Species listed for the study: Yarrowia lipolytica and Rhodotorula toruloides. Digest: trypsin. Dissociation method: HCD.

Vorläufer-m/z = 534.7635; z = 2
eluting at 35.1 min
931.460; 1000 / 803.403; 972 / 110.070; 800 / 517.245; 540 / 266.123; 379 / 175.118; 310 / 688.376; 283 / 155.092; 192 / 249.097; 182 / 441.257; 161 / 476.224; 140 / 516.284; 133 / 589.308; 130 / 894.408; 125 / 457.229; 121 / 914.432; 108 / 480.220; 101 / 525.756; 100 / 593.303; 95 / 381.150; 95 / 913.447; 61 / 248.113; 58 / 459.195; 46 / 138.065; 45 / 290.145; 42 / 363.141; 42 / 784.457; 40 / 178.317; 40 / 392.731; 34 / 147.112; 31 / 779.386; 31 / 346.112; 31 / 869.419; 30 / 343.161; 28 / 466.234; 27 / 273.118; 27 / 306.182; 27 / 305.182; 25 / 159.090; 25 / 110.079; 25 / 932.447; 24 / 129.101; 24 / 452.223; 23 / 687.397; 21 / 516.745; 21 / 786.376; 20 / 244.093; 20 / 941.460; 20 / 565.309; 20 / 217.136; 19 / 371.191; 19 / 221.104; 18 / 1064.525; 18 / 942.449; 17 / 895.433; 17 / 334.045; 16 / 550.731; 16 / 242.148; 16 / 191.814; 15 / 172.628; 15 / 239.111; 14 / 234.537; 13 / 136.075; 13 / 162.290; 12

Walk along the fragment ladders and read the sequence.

Precursor m/z = 534.7635, charge = 2+, neutral mass = 1067.512 Da.

y series from the C-terminal end, starting value H2O + H+ (19.018):
y1 175.118: +156.100 = R
y2 290.145: +115.027 = D
y3 476.224: +186.079 = W
y4 589.308: +113.084 = L/I
y5 688.376: +99.068 = V
y6 803.403: +115.027 = D
y7 931.460: +128.057 = Q
Between the last y ion and the whole peptide (MH+): 137.06 = H

We read the b series from the N-terminus, starting from a proton (1.007):
b2 266.123: +265.116 = possibly H + Q (order not shown)
b3 381.150: +115.027 = D
b4 480.220: +99.070 = V
b5 593.303: +113.083 = L/I
b6 779.386: +186.083 = W
b7 894.408: +115.022 = D
From the last b ion up to MH+ less water: 156.10 = R

The peptide that matches is HQDVIWDR, with a calculated mass of 1067.515 Da. Note that the steps do not separate L from I.

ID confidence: 99%
Peak annotations: immonium H 110.07; immonium W 159.09; y1 175.12; internal QD 244.09; b2-H2O 248.11; b2-NH3 249.10; b2 266.12; y2-NH3 273.12; y2 290.15; internal QDV 343.16; b3-H2O 363.14; b3 381.15; a4 452.22; y7-H2O++ 457.23; y3-NH3 459.20; y7++ 466.23; y3 476.22; b4 480.22; precursor-H2O++ 525.76; a5 565.31; y4 589.31; b5 593.30; y5 688.38; b6 779.39; y6-NH3 786.38; y6 803.40; b7 894.41; y7-H2O 913.45; y7-NH3 914.43; y7 931.46